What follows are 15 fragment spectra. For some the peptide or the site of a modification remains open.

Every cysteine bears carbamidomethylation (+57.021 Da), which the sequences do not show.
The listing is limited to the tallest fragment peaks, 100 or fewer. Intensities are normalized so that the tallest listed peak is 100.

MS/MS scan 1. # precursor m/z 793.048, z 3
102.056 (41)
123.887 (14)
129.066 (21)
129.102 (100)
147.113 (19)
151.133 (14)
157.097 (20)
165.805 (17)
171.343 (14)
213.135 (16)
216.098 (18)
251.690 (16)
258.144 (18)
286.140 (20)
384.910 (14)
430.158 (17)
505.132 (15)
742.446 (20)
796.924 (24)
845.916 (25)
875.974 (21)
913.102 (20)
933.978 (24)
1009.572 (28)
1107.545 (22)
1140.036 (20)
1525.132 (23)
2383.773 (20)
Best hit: unassigned

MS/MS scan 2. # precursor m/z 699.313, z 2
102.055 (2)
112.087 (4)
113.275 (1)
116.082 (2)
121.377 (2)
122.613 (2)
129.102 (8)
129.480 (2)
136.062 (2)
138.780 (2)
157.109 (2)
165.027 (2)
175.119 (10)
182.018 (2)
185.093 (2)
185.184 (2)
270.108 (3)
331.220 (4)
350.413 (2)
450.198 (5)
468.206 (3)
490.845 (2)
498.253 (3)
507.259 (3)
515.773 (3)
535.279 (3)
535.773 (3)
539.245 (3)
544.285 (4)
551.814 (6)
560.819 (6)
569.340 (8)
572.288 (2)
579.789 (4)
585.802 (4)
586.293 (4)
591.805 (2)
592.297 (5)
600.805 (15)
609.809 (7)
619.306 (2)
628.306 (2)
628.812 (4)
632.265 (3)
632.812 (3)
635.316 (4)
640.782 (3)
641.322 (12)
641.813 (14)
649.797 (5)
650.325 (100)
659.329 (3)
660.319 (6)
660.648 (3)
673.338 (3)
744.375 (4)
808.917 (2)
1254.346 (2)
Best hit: unknown

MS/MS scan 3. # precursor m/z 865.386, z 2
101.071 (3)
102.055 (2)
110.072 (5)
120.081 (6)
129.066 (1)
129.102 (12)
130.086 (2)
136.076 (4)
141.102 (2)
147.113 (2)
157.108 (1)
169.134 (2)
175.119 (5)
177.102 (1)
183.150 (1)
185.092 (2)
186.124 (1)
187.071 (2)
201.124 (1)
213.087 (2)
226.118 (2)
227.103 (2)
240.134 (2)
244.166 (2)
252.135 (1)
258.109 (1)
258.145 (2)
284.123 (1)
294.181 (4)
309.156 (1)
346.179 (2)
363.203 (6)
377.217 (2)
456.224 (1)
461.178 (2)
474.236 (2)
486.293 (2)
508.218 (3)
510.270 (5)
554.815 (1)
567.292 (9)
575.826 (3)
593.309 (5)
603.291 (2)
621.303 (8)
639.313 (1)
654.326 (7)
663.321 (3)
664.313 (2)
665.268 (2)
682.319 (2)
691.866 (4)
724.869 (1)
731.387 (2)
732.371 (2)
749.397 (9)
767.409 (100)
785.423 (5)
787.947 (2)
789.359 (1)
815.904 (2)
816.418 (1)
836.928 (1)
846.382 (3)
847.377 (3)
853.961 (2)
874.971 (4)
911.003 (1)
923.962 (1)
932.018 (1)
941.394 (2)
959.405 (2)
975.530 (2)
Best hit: no peptide assigned

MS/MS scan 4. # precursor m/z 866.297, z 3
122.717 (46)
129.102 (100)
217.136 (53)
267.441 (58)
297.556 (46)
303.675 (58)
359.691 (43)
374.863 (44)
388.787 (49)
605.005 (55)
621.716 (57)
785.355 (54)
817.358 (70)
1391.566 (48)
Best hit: none found

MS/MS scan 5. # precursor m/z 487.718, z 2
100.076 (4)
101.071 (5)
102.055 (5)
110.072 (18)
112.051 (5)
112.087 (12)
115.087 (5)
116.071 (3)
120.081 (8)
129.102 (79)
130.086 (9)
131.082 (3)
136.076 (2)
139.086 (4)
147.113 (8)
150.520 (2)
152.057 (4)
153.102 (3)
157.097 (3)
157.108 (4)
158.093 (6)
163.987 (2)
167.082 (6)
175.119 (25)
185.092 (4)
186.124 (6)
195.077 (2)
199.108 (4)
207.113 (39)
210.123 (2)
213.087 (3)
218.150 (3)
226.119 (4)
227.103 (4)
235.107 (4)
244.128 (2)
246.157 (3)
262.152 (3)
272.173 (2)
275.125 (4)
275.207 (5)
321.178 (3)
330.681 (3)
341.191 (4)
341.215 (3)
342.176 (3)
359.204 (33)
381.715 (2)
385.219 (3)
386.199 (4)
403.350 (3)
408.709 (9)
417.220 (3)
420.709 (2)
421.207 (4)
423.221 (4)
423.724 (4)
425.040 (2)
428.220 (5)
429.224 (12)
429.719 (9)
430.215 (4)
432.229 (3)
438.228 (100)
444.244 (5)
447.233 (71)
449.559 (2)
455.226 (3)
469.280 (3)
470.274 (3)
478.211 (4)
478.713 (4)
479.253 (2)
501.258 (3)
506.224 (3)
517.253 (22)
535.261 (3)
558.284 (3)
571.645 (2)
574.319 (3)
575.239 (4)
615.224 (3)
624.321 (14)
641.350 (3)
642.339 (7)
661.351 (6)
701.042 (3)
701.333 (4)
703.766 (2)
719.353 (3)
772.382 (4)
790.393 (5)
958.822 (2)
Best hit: no reliable match

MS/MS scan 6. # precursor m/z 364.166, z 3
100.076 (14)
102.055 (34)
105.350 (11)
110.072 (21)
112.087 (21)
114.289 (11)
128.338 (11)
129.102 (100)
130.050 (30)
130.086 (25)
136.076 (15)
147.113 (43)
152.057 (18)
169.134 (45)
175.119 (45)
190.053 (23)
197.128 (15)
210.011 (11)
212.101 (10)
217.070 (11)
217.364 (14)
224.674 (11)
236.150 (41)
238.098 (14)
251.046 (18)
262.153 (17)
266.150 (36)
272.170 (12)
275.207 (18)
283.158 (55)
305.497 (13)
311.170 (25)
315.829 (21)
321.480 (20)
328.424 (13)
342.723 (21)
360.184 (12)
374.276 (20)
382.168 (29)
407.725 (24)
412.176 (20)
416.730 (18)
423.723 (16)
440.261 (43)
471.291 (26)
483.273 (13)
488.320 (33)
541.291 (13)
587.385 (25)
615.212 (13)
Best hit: no peptide assigned

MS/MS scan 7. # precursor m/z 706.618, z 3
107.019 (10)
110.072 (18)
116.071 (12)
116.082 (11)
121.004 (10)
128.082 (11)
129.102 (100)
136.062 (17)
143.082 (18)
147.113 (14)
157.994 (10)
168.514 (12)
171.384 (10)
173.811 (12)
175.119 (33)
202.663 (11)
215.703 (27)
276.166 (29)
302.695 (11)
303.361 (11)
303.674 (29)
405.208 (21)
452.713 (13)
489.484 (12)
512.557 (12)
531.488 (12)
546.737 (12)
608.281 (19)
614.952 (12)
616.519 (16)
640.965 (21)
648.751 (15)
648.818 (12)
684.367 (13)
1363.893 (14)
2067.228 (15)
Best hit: unknown

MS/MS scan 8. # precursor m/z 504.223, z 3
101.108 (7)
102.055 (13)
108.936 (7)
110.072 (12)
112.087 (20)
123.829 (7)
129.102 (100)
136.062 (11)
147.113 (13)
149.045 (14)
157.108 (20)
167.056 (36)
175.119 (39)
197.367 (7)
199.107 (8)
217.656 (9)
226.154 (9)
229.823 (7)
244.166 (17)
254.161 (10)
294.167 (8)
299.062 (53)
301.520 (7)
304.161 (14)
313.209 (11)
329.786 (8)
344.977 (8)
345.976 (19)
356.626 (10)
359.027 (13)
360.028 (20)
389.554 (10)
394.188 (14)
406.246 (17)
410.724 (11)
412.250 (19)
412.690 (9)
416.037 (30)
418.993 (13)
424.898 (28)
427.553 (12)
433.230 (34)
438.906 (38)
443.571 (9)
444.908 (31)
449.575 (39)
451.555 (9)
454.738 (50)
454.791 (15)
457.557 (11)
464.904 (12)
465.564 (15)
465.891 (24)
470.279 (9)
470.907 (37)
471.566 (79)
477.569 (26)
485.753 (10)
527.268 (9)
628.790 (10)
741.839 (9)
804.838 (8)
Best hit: not identified

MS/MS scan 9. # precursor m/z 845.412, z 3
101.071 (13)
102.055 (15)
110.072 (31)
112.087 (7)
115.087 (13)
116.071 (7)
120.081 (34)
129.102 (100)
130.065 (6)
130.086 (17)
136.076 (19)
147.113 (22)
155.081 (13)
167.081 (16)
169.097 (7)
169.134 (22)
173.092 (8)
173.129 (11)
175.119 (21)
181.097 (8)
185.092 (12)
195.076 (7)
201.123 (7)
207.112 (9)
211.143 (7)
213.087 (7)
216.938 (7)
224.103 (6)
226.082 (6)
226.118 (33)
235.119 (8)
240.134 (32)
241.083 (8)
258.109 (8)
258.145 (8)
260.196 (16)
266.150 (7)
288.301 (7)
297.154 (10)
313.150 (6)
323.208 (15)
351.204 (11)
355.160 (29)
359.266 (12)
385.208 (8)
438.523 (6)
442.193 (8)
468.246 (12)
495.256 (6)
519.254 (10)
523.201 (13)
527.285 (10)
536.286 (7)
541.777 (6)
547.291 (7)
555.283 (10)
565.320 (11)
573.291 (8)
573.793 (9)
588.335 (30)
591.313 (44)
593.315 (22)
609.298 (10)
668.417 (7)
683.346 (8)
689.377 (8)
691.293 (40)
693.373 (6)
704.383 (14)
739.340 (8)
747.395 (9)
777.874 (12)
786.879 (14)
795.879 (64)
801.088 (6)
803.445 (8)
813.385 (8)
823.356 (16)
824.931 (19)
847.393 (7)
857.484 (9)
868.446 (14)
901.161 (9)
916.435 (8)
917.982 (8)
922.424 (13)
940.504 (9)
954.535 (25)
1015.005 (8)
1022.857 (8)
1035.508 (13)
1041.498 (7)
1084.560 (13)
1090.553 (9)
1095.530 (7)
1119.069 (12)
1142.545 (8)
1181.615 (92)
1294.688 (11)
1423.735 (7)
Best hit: EKSNIFS[Phospho]PQELPGSHVTEDVLK
Match confidence: fairly high, 85%
Alternatives: EKS[Phospho]NIFSPQELPGSHVTEDVLK (very low, 15%)
Positional isomers that this scan does not fully resolve.
Modifications: phosphorylation on S7; From protein: Centrosome-associated protein ALMS1 (ALMS1, Q8TCU4)
Peaks accounted for (top candidate): {"imm. Q": 101.071, "a_1": 102.055, "imm. H": 110.072, "imm. F": 120.081, "y_1-H2O": 129.102, "y_1-NH3": 130.086, "y_1": 147.113, "b_3^2": 173.092, "b_2-H2O": 240.134, "b_2": 258.145, "y_2": 260.196, "int(PQE)": 355.160, "y_3": 359.266, "b_4-NH3": 442.193, "int(PQEL)": 468.246, "b_5-NH3": 555.283, "y_11^2": 591.313, "y_6": 704.383, "y_7": 803.445, "y_15^2": 824.931, "y_8": 940.504, "y_10": 1084.560, "y_19^2": 1095.530, "b_10-H3PO4": 1142.545, "y_11": 1181.615, "y_12": 1294.688, "y_13": 1423.735}

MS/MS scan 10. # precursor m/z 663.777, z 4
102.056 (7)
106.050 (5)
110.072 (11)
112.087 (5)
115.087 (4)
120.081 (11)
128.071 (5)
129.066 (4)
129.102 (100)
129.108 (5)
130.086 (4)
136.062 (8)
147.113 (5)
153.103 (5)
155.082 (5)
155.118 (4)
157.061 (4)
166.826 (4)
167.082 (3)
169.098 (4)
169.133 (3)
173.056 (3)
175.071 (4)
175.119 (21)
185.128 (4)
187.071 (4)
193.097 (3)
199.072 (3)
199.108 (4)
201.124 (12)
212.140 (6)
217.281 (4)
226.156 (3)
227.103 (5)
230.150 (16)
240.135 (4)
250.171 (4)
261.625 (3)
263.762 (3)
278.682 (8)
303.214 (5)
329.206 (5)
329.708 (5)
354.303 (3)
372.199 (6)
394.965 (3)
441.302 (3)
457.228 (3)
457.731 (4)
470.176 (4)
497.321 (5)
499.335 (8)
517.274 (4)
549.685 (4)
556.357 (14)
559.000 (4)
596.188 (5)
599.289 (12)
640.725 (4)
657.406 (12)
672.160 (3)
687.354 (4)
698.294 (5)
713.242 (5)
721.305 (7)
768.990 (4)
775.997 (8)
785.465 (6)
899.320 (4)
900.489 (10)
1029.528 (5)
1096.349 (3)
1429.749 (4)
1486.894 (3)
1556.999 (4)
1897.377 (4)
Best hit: unknown

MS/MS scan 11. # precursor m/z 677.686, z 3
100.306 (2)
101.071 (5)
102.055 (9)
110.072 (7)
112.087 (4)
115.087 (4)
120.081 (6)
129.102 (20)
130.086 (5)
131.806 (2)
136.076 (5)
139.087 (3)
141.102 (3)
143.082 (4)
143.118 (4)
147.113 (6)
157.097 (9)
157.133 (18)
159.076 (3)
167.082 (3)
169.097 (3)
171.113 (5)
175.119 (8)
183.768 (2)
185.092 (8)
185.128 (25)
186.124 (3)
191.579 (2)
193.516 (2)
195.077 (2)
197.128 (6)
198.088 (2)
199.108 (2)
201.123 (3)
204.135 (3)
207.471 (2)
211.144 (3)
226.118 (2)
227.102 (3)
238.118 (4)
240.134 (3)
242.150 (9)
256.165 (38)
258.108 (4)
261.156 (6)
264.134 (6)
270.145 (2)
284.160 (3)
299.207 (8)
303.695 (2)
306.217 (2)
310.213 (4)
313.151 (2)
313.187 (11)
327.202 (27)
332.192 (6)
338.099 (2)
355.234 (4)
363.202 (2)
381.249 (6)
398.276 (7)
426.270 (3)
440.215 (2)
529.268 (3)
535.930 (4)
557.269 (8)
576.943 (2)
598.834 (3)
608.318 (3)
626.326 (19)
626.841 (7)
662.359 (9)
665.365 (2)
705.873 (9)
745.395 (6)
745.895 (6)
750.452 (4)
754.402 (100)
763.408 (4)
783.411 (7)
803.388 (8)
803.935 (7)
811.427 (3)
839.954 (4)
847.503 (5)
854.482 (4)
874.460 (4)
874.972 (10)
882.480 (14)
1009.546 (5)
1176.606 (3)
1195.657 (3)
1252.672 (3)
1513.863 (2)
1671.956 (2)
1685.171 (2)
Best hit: ALAAVPSAGSVQRVPS[Phospho]GAAGGK
Match confidence: high, 98%
Alternatives: none close
Modifications: phosphorylation on S16; From protein: Protein scribble homolog (SCRIB, Q14160)
Peaks accounted for: {"imm. Q": 101.071, "imm. R-NH3": 112.087, "int(AA-CO)": 115.087, "y_1-H2O": 129.102, "y_1-NH3": 130.086, "int(AA)": 143.082, "int(AV-CO)": 143.118, "y_1": 147.113, "int(PS-CO)": 157.097, "a_2": 157.133, "int(SA)": 159.076, "int(PS-H2O)": 167.082, "int(AV)": 171.113, "int(PS)": 185.092, "b_2": 185.128, "y_2-H2O": 186.124, "int(VP)": 197.128, "y_2": 204.135, "int(AAV)": 242.150, "b_3": 256.165, "y_3": 261.156, "int(VPS)": 284.160, "a_4": 299.207, "int(PSAG)": 313.151, "b_4": 327.202, "y_4": 332.192, "int(LAAV)": 355.234, "y_9-H3PO4^2": 363.202, "a_5": 398.276, "b_5": 426.270, "y_7-H3PO4": 529.268, "y_8-H3PO4": 626.326, "y_14-H3PO4^2": 626.841, "y_15-H3PO4^2": 662.359, "y_16-H3PO4^2": 705.873, "y_17-H3PO4^2": 754.402, "y_17^2": 803.388, "y_18-H3PO4^2": 803.935, "y_20-H3PO4^2": 874.972, "y_11-H3PO4": 1009.546, "y_13-H3PO4": 1195.657, "y_14-H3PO4": 1252.672}

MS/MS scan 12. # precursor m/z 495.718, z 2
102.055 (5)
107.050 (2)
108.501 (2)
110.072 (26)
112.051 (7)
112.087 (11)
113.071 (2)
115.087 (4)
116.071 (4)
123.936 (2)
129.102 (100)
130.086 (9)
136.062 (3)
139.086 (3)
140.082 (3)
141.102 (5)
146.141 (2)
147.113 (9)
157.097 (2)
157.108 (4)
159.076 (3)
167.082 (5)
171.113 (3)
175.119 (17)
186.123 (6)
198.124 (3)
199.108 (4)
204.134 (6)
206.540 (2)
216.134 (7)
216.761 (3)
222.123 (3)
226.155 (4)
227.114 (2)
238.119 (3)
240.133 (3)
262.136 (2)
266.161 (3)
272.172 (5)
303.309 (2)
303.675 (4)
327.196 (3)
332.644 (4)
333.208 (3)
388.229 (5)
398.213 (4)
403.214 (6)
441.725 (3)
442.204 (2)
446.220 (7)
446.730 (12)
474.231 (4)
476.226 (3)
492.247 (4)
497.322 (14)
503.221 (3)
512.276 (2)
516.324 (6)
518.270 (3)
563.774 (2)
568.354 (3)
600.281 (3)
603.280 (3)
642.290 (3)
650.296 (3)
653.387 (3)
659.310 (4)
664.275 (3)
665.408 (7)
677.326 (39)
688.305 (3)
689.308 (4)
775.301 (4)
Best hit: no confident match

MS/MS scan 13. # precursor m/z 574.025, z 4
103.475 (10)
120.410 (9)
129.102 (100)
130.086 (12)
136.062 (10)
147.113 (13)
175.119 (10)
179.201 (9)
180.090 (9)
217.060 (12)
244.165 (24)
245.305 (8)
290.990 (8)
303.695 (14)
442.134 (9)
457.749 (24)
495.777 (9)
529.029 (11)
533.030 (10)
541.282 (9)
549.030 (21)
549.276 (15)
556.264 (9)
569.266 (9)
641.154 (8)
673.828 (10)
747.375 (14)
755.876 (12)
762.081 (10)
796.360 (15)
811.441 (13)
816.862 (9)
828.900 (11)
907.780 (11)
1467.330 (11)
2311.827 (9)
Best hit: no peptide assigned

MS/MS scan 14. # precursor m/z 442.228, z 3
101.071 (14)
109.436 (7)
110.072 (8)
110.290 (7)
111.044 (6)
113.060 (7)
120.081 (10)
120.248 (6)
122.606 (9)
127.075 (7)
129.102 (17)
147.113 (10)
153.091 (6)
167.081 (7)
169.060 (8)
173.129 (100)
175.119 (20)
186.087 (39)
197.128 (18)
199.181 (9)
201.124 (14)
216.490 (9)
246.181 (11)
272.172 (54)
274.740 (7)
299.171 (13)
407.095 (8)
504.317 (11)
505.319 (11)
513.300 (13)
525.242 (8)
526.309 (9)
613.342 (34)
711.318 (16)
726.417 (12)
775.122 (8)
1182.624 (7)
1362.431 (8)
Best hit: no peptide assigned

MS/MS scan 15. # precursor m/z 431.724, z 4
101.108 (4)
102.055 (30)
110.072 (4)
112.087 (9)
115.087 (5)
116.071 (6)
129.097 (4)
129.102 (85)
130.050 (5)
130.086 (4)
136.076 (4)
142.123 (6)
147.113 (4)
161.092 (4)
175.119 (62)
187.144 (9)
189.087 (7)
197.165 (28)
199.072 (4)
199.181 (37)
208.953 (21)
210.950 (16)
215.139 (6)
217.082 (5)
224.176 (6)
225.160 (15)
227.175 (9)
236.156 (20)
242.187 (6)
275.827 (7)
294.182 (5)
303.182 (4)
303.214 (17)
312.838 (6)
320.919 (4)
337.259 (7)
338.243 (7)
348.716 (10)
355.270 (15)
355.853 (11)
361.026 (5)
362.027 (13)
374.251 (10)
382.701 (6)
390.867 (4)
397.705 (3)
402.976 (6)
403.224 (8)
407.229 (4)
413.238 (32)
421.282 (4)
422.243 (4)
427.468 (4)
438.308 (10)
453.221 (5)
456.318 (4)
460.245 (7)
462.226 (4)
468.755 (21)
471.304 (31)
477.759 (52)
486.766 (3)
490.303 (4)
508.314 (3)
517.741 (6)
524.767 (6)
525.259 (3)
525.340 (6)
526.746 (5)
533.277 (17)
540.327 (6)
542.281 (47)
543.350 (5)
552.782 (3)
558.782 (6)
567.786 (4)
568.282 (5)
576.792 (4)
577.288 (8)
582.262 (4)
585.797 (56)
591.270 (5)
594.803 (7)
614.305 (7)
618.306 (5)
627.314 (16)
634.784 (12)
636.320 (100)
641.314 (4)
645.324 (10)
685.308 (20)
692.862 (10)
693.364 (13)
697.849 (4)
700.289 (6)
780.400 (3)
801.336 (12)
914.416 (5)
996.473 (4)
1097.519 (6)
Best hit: KLITSEEERS[Phospho]PAKR
Match confidence: high, 99%
Alternatives: none close
Modifications: phosphorylation on S10; From protein: TP53-binding protein 1 (TP53BP1, Q12888)
Peaks accounted for: {"a_1": 101.108, "imm. E": 102.055, "imm. R-NH3": 112.087, "int(TS-CO)": 161.092, "y_1": 175.119, "int(IT-CO)": 187.144, "int(TS)": 189.087, "int(SE-H2O)": 199.072, "int(LI-CO)": 199.181, "int(IT)": 215.139, "int(SE)": 217.082, "b_2-H2O": 224.176, "b_2-NH3": 225.160, "int(LI)": 227.175, "y_4^2": 236.156, "b_2": 242.187, "y_2": 303.214, "b_3-H2O": 337.259, "b_3-NH3": 338.243, "y_6-H3PO4^2": 348.716, "b_3": 355.270, "y_3": 374.251, "y_6^2": 397.705, "p-H3PO4^4": 407.229, "y_7-H3PO4^2": 413.238, "p-NH3^4": 427.468, "b_4-H2O": 438.308, "y_7-H2O^2": 453.221, "b_4": 456.318, "y_7^2": 462.226, "y_4": 471.304, "y_8-H3PO4^2": 477.759, "y_8-H2O^2": 517.741, "b_5-H2O": 525.340, "y_8^2": 526.746, "y_5-H3PO4": 540.327, "y_9-H3PO4^2": 542.281, "b_5": 543.350, "y_9-H2O^2": 582.262, "y_10-H3PO4^2": 585.797, "y_9^2": 591.270, "y_10^2": 634.784, "y_11-H3PO4^2": 636.320, "y_11^2": 685.308, "y_12-H3PO4^2": 692.862, "y_12-H3PO4^2 iso1": 693.364}

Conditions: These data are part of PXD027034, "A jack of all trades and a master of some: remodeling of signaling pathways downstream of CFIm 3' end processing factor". Material from Homo sapiens was analysed. Tandem mass spectra were obtained on Q Exactive HF.